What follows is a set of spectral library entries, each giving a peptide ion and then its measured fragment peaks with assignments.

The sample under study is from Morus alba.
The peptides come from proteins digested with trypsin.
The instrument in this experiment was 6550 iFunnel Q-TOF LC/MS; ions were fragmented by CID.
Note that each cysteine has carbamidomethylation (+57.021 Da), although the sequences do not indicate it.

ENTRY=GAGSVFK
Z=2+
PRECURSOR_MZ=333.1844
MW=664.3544
m/z;Abundance;annotation
537.303;100;y5
233.165;72;
404.221;60;
120.081;41;immonium F
101.070;39;a2
86.095;37;
129.065;32;b2
551.286;22;
72.079;19;immonium V
313.627;19;
298.784;18;
276.655;18;
324.177;18;precursor-H2O²⁺
261.158;15;
304.671;14;y6²⁺
327.820;14;
314.928;13;
354.183;12;b5-H2O
519.290;12;y5-H2O
186.017;12;
85.009;12;
400.574;11;
371.154;11;
382.184;10;
315.701;10;
294.178;10;y2
365.183;10;
327.170;9;
186.090;9;b3
315.174;9;
480.279;8;y4
273.123;8;b4
70.064;8;
147.113;8;y1
298.149;8;
318.148;8;
922.002;8;
356.200;7;
234.142;7;
244.163;7;
255.435;7;
326.830;6;
223.151;6;
325.147;6;
115.086;6;
579.308;6;
891.164;5;
81.017;5;
404.627;5;
566.284;5;
304.168;5;
269.025;5;
537.649;5;
324.653;5;
240.023;5;
129.110;4;
445.207;4;
488.258;4;
421.204;4;
403.268;3;
250.949;3;
398.753;3;
125.965;3;
298.106;3;
437.644;3;
612.324;3;
273.873;3;
463.868;3;
432.781;3;
273.807;3;
567.307;3;
590.672;2;
463.838;2;
287.057;2;
1128.761;2;
537.990;2;
393.249;2;y3
1092.998;2;
188.049;2;
535.706;2;
300.616;2;
388.815;2;
450.398;2;
325.223;2;
537.814;2;
130.090;2;
311.124;2;
537.402;2;
223.456;2;
70.381;2;
144.450;2;
305.095;2;
234.921;2;
261.199;2;
359.168;2;
315.039;1;
404.412;1;
537.196;1;
419.112;1;
50.619;1;
Confidence in the match: 98%

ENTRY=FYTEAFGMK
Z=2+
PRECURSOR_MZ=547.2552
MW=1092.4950
m/z;Abundance;annotation
120.079;100;immonium F
783.367;97;y7
283.143;83;a2
136.074;44;immonium Y
311.136;38;b2
538.245;37;precursor-H2O²⁺
482.240;18;y4
84.080;15;immonium K-NH3
392.183;14;y7²⁺
553.271;14;y5
159.091;12;
946.418;11;y8
542.266;11;
682.328;11;y6
541.928;8;
101.105;8;
551.192;7;
511.432;7;
266.122;7;
129.101;7;y1-H2O
147.109;7;y1
175.114;6;
86.094;6;
257.157;6;
357.276;6;
537.830;6;
268.168;5;
712.394;5;
811.362;5;
488.138;5;
77.037;5;
289.199;5;
468.205;5;
165.049;5;
87.052;5;
825.401;5;
412.182;4;b3
187.137;4;
929.411;4;y8-NH3
538.599;4;
487.102;4;
747.349;4;
501.736;4;
522.750;4;
252.157;4;
433.218;4;
837.172;4;
417.290;4;
329.096;4;
474.073;4;
711.394;4;
524.187;4;
494.712;4;
102.054;4;immonium E
191.178;4;
453.339;3;
332.104;3;
421.719;3;
465.712;3;
84.044;3;immonium E-H2O
763.208;3;
397.722;3;
456.153;3;
928.403;3;y8-H2O
316.917;3;
687.362;3;
539.691;3;
335.179;3;y3
119.046;3;
685.345;3;
800.305;3;
342.193;3;
560.338;3;
646.188;3;
756.864;3;
392.075;3;
158.060;2;
334.280;2;
358.205;2;
332.173;2;
612.272;2;b5
137.251;2;
799.401;2;
428.243;2;
977.432;2;
562.231;2;
638.312;2;
394.170;2;b3-H2O
872.432;2;
771.844;2;
832.316;2;
683.312;2;
1536.933;2;
644.513;2;
423.662;2;
490.273;2;
534.250;2;
1090.507;2;
628.314;2;
447.737;2;
Confidence in the match: 99%